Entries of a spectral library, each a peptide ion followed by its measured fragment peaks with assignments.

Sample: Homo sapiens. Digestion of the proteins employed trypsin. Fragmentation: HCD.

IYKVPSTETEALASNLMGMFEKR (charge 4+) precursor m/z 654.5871
129.103 = 0.536
136.076 = 0.370 (immonium Y)
157.134 = 0.146 (AL-CO internal)
175.119 = 0.202 (y1)
185.093 = 0.064 (PS internal)
185.129 = 0.183 (AL internal)
201.088 = 0.073 (EA internal)
202.083 = 0.149 (SN internal)
203.103 = 0.138 (TE-CO internal)
213.088 = 0.089 (TE-H2O internal)
231.098 = 0.261 (TE internal)
249.161 = 0.565 (a2)
256.166 = 0.124 (ALA internal)
273.120 = 0.115 (ASN internal)
277.156 = 0.271 (b2)
292.167 = 0.190 (YK internal)
302.136 = 0.209 (TEA internal)
303.215 = 0.298 (y2)
315.167 = 0.096 (SNL internal)
358.210 = 0.099
386.204 = 0.123 (LASN internal)
391.233 = 0.162 (YKV internal)
405.254 = 0.097 (b3)
415.182 = 0.156 (PSTE internal)
432.257 = 0.080 (y3)
449.719 = 0.076 (y7²⁺)
486.311 = 0.082 (b4-H2O)
498.224 = 0.065
501.271 = 0.137 (b9-H2O²⁺)
504.320 = 0.387 (b4)
506.260 = 0.127 (y8²⁺)
560.790 = 0.068
563.285 = 0.101 (y9²⁺)
565.795 = 0.081 (b10-H2O²⁺)
574.799 = 0.077 (b10²⁺)
579.328 = 0.222 (y4)
606.798 = 0.434 (y10²⁺)
642.317 = 0.780 (y11²⁺)
645.276 = 0.080 (PSTETE internal)
690.365 = 0.065
698.860 = 0.500 (y12²⁺)
705.012 = 0.086
710.369 = 0.134 (y5)
716.305 = 0.111
725.380 = 0.082 (y13-H2O²⁺)
726.371 = 0.084
734.378 = 0.571 (y13²⁺)
767.389 = 1.000 (y6)
789.448 = 0.073 (b7)
798.902 = 0.237 (y14²⁺)
849.423 = 0.256 (y15²⁺)
872.441 = 0.084
898.431 = 0.774 (y7)
918.494 = 0.104 (b8)
1011.517 = 0.258 (y8)
1047.520 = 0.072
1048.012 = 0.131
1056.517 = 0.249 (y19²⁺)
1106.553 = 0.070
1125.565 = 0.135 (y9)
1212.589 = 0.306 (y10)
1213.608 = 0.183
1214.594 = 0.102
1283.638 = 0.197 (y11)
Match confidence: confident

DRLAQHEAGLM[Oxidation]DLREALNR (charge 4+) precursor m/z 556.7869
155.126 = 0.040
164.112 = 0.048
173.128 = 0.046
175.118 = 0.171 (y1)
181.138 = 0.213
183.148 = 0.035
187.143 = 0.043
201.122 = 0.049
239.113 = 0.034
244.091 = 0.048
255.107 = 0.040 (b2-NH3)
272.134 = 0.100 (b2)
278.190 = 0.043
289.102 = 0.047
338.678 = 0.060
347.192 = 0.278
353.223 = 0.080
361.188 = 0.186 (b6²⁺)
380.221 = 0.042
386.240 = 0.476
406.721 = 0.047
411.713 = 0.050
425.709 = 0.341 (b7²⁺)
427.744 = 0.057 (y7-NH3²⁺)
436.257 = 1.000 (y7²⁺)
443.006 = 0.034
456.254 = 0.044 (b4)
461.016 = 0.037
461.228 = 0.054 (b8²⁺)
466.306 = 0.044
473.279 = 0.101 (y4)
486.949 = 0.035
489.738 = 0.096 (b9²⁺)
535.288 = 0.037
536.781 = 0.041
538.775 = 0.052
540.785 = 0.117 (precursor-CH4SO⁴⁺)
541.035 = 0.139 (precursor-CH4SO⁴⁺ iso1)
545.281 = 0.040
547.608 = 0.037 (y14³⁺)
551.299 = 0.042
552.533 = 0.038
584.312 = 0.713 (b5)
595.347 = 0.135
602.324 = 0.048 (y5)
620.340 = 0.214 (y11-CH4SO²⁺)
636.301 = 0.058
640.775 = 0.034
645.314 = 0.053
648.318 = 0.041
652.337 = 0.060 (y11²⁺)
655.858 = 0.381 (y12-CH4SO²⁺)
677.311 = 0.053 (b12²⁺)
678.869 = 0.038
687.857 = 0.315 (y12²⁺)
698.909 = 0.041
711.372 = 0.035
714.872 = 0.037
720.378 = 0.346 (y13-CH4SO²⁺)
741.402 = 0.036 (y6-NH3)
752.378 = 0.125 (y13²⁺)
805.409 = 0.034
1284.043 = 0.035
1581.462 = 0.036
Match confidence: confident

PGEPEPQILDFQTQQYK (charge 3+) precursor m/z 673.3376
101.072 = 0.208 (immonium Q)
102.056 = 0.161 (immonium E)
110.072 = 0.110
115.087 = 0.191
120.081 = 0.694 (immonium F)
129.103 = 0.343 (y1-H2O)
130.087 = 0.211 (y1-NH3)
136.076 = 0.246 (immonium Y)
143.118 = 0.108
147.113 = 0.525 (y1)
155.082 = 0.126 (b2)
173.129 = 0.139
177.103 = 0.117
201.124 = 0.149 (LD-CO internal)
207.113 = 0.108
215.140 = 0.188
226.119 = 0.588 (PQ internal)
227.103 = 0.232 (EP internal)
229.118 = 0.145 (LD internal)
235.108 = 0.166
244.094 = 0.114
267.117 = 0.145
276.134 = 0.107 (FQ internal)
284.125 = 0.468 (b3)
295.111 = 0.194
310.177 = 0.227 (y2)
312.654 = 0.161
339.203 = 0.146 (PQI internal)
357.251 = 0.138
368.170 = 0.246
381.179 = 0.117 (b4)
420.228 = 0.117 (y3-H2O)
421.207 = 0.113 (y3-NH3)
424.715 = 0.119
438.237 = 0.121 (y3)
442.180 = 0.161
452.214 = 0.105 (PEPQ internal)
492.210 = 0.119 (b5-H2O)
509.237 = 0.112
510.221 = 1.000 (b5)
549.272 = 0.104 (y4-NH3)
565.304 = 0.120
566.294 = 0.145 (y4)
567.315 = 0.170 (PQILD internal)
624.300 = 0.105
663.803 = 0.109
667.342 = 0.573 (y5)
730.412 = 0.185
735.332 = 0.931 (b7)
739.390 = 0.250
744.913 = 0.116
778.381 = 0.199 (y6-NH3)
795.416 = 0.268
801.452 = 0.178
823.424 = 0.105
836.415 = 0.136
848.416 = 0.496 (b8)
887.957 = 0.193
888.458 = 0.324
942.472 = 0.328 (y7)
993.464 = 0.128
1057.498 = 0.586 (y8)
1076.528 = 0.171 (b10)
1170.586 = 0.239 (y9)
Match confidence: confident